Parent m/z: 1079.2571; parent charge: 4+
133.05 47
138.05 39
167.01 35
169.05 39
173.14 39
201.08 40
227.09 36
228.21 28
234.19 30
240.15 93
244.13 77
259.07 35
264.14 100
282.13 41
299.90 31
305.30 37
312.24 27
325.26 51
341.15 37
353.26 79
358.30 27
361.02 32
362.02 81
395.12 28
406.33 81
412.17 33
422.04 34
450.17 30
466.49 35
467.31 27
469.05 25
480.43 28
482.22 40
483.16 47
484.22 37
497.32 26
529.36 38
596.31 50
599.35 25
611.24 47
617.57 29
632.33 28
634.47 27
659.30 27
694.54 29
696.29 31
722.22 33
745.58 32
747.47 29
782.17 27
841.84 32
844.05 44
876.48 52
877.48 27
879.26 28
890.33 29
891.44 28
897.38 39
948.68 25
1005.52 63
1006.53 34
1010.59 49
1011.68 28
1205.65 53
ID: no reliable match

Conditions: Organism: Mus musculus. The instrument used was Orbitrap Fusion Lumos. Fragments were measured at unit resolution, so match them within 0.5 m/z.